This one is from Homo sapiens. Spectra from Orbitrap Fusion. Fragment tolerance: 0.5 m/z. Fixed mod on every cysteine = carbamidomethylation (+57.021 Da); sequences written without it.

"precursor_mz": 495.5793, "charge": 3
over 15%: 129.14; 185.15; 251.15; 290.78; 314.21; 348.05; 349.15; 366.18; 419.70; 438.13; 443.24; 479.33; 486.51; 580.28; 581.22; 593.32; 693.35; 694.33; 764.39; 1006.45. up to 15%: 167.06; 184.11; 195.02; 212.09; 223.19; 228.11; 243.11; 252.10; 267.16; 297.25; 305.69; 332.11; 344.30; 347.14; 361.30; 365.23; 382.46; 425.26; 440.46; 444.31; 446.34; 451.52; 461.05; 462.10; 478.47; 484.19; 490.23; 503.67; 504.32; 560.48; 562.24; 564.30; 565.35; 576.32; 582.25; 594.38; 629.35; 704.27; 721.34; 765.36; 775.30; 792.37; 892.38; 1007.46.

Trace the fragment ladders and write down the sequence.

Precursor at m/z 495.5793 and 3+, hence neutral mass 1483.716 Da.

y fragments, read from the C-terminus, starting with one water and one proton (19.018):
y? 185.15: +166.13 = a gap, left open
y? 314.21: +129.06 = E
y? 443.24: +129.03 = E
y? 580.28: +137.04 = H
y? 693.35: +113.07 = L/I
y? 764.39: +71.04 = A
y? 892.38: +127.99 = K/Q
y? 1006.45: +114.07 = N
Final y -> MH+: 478.27 = a gap, left open

b series from the N-terminal end, starting value H+ (1.007):
b? 366.18: +365.17 = a gap, left open
b? 479.33: +113.15 = L/I
b? 593.32: +113.99 = N
b? 721.34: +128.02 = K/Q
b? 792.37: +71.03 = A

That gives [365.17]LN(K/Q)ALHEE[166.13]; these steps do not settle the rest. Any L could be I.

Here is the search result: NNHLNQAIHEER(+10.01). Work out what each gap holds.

365.17: NNH, 365.145 by calculation
166.13: R(+10.01), 166.109 by calculation
The peptide's calculated mass is 1483.716 Da.

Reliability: 99%
Marked peaks:
ion	m/z
y4	580.28
y4^2	290.78
y2	314.21
y3	443.24
y5	693.35
y1	185.15
y6	764.39
y4 isotope	581.22
b3	366.18
b3-NH3	349.15
y5 isotope	694.33
b5	593.32
y8	1006.45
b4	479.33
b5-NH3	576.32
b5^2 or y2-NH3	297.25
b6	721.34
b7	792.37
y9^2	560.48
y4-H2O	562.24
y6 isotope	765.36
y8 isotope	1007.46
b6^2	361.30
a5	565.35
b2-NH3	212.09
y7	892.38
b5 isotope	594.38
y3-H2O	425.26
y3 isotope	444.31